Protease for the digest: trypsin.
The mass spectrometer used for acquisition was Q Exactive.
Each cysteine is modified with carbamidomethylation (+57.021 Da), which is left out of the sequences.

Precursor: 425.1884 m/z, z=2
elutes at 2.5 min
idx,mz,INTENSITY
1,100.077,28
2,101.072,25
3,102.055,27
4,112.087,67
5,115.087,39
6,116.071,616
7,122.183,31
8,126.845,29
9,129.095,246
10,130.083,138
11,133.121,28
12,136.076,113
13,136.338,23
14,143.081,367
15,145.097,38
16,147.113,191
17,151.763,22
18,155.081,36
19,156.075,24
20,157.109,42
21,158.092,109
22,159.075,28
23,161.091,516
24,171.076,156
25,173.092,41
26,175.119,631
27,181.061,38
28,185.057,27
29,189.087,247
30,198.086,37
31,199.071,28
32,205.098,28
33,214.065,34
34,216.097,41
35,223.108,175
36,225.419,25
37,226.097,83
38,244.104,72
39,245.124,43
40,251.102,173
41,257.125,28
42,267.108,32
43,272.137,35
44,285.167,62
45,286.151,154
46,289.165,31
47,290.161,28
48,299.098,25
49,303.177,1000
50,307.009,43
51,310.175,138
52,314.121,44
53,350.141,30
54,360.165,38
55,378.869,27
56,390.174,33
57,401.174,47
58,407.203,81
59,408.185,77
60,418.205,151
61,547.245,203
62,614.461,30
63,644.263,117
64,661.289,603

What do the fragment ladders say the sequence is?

The neutral mass is 848.362 Da for the 2+ precursor at m/z 425.1884.

y ions in order from the C-terminus, measured from water plus a proton (19.018):
y1 175.119: +156.101 = R
y2 303.177: +128.058 = Q
y3 418.205: +115.028 = D
y4 547.245: +129.040 = E
y5 661.289: +114.044 = N
Delta mass, final y ion to intact peptide (MH+): 188.08 = a gap that fits G + M, or S + T (order open)

These steps get as far as {188.08}NEDQR, leaving the gaps open.

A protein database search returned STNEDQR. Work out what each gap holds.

188.08 Da is ST, whose residues add up to 188.080.
Whole peptide: calculated 848.362 Da, measured 848.362.

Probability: 0.99
Interpreted peaks: {"303.177": "y2", "175.119": "y1", "661.289": "y5", "161.091": "a2", "189.087": "b2", "547.245": "y4", "171.076": "b2-18", "286.151": "y2-17", "418.205": "y3", "644.263": "y5-17", "158.092": "y1-17", "112.087": "imm. R-17", "285.167": "y2-18", "401.174": "y3-17", "157.109": "y1-18", "216.097": "int. TN", "198.086": "int. TN-18", "102.055": "imm. E", "101.072": "imm. Q"}